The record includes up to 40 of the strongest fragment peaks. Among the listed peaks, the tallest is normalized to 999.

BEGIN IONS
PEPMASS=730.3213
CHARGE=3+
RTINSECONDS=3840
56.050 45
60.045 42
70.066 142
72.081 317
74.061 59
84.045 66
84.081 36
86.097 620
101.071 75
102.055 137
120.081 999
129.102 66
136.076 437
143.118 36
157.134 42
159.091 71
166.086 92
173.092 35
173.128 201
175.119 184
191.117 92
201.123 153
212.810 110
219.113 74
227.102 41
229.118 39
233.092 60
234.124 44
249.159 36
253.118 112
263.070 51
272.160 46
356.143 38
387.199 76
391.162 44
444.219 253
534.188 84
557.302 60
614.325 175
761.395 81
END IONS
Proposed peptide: M(+15.99)DGVDPEEYSAFAFGLGPDR [very likely, 90%]
Mass error: +0.1 ppm | Matched intensity: 74% | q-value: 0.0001 | Organism: Fructobacillus tropaeoli | Observed mass: 2187.942 Da
Peaks accounted for: 175.119 y1, 387.199 y3, 444.219 y4, 557.302 y5, 614.325 y6, 761.395 y7, 263.070 b2, 534.188 b5, 191.117 internal AF-CO, 219.113 internal AF, 227.102 internal PE, 356.143 internal PEE, 60.045 Imm-S, 70.066 Imm-P, 72.081 Imm-V, 84.045 Imm-E-H2O, 86.097 Imm-L/I, 102.055 Imm-E, 120.081 Imm-F, 136.076 Imm-Y

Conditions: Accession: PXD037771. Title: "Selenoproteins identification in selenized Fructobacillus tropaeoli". This sample is of Fructobacillus tropaeoli origin. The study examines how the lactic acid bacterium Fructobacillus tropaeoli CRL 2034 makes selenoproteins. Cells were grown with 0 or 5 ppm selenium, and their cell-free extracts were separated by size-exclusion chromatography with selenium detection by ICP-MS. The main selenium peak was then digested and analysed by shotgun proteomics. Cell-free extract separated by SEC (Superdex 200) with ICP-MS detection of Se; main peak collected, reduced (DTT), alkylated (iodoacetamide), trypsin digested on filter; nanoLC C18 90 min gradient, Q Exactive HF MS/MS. Recorded for this sample: strain: CRL 2034; material: cell-free extract; medium: MRSf; time: 24 h growth; extract: size-exclusion chromatography selenium peak fraction, trypsin digest. Cleaved with trypsin. Instrument: Q Exactive HF (fragmentation by HCD).